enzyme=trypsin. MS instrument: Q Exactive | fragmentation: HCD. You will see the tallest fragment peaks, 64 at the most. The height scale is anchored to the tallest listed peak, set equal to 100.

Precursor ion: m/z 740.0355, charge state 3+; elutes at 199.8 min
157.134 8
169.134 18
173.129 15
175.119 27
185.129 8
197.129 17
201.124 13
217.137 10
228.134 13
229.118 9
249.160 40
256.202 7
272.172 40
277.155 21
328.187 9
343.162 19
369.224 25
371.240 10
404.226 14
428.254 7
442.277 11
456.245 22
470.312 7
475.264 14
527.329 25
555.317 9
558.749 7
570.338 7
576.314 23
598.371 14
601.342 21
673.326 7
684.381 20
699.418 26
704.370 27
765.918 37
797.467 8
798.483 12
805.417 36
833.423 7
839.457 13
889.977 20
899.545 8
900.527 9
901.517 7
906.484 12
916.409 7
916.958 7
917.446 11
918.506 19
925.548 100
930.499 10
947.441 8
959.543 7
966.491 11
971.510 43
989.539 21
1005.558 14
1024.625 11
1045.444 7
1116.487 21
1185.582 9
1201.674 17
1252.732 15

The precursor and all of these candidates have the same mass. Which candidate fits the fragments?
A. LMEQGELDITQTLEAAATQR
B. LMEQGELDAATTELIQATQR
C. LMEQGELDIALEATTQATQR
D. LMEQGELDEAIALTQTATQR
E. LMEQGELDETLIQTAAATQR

D fits best. Matches (b and y ions) = 5 for A, 5 for B, 7 for C, 12 for D and 7 for E.

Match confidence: 90%
Annotated peaks: y1 = 175.12, y3 = 404.23, y4 = 475.26, y5 = 576.31, y6 = 704.37, y7 = 805.42, y8 = 918.51, y9 = 989.54, y14++ = 765.92, b8 = 916.41, b9 = 1045.44, b10 = 1116.49, a2 = 217.14